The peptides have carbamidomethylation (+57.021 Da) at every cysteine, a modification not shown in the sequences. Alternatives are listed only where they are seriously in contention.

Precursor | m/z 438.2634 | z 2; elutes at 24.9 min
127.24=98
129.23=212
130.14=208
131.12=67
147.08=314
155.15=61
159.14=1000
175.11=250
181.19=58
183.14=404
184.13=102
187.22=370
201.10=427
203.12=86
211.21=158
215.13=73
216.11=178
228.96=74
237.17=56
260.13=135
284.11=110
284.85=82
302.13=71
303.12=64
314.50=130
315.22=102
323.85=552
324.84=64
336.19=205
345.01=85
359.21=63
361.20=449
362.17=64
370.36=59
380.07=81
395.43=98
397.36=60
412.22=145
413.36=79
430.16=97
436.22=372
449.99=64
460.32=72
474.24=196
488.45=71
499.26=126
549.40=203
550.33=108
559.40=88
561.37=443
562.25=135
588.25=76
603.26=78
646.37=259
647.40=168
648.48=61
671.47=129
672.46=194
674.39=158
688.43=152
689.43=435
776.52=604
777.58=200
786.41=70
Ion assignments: {"y1": 147.08, "y2": 260.13, "y3": 361.20, "y4": 474.24, "y5": 561.37, "y6": 689.43, "y7": 776.52, "b2": 187.22, "b3": 315.22, "a2": 159.14, "y3 M+1": 362.17, "y5 M+1": 562.25, "y7 M+1": 777.58}
Putative IDs: {"VSQSITIK": "confident, 99%"}
PTMs: none
Formula: C38H70N10O13
Theoretical neutral mass: 874.5124 Da
Mass error: -0.2 ppm
Matched intensity: 39%
Bonds covered: 7 of 7
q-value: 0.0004
Neutral mass: 874.512 Da

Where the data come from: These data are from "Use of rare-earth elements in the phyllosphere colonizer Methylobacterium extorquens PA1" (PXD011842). Species sampled: Methylorubrum extorquens PA1. Sample details: strain: PA1; material: bacterial cells; setting: in planta (Arabidopsis thaliana phyllosphere). Peptides were produced with trypsin as the protease. The mass spectrometer used was Orbitrap Fusion, with HCD as the fragmentation method. Expect fragment mass errors of up to 0.5 m/z.